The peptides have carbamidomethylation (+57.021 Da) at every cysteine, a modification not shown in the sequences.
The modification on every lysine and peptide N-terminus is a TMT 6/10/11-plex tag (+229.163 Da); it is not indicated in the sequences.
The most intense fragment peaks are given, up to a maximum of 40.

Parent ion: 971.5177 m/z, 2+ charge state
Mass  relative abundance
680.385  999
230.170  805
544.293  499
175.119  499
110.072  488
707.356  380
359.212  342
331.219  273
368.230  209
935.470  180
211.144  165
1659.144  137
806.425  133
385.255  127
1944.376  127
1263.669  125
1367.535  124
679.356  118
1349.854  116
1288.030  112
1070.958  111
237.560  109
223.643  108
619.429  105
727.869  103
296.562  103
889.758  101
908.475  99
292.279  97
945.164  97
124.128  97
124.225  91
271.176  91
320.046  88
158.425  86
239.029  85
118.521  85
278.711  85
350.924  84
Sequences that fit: {"EGQYVEVLDSAHPLR": "99%"}
Modifications: only the fixed ones; Precursor mass error: +2.6 ppm; Explained intensity: 67%; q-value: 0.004; From protein: Obscurin (Obscn, A2AAJ9); Protein positions: 6574-6588; Organism: Mus musculus
Matched peaks: Imm-H at 110.07, y1 at 175.12, internal PL at 211.14, whole tag at 230.17, y2-NH3 at 271.18, a1 at 331.22, b1 at 359.21, y3-NH3 at 368.23, y3 at 385.26, b3 at 544.29, y6 at 680.39, b4 at 707.36, b5 at 806.43, b6 at 935.47

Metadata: The origin of the sample is Mus musculus. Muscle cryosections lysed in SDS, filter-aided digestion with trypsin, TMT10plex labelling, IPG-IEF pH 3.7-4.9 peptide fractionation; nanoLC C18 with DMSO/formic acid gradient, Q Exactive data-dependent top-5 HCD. Sample details: strain: C57BL/6 background; material: tibialis anterior muscle; health: mixed: healthy and Duchenne muscular dystrophy models; time: 80 weeks of age; multiplexed genotypes: wild type, mdx, mdx52 (3 mice each); fraction: IEF fraction 51. Digestion enzyme: trypsin. Acquisition: HCD on Q Exactive.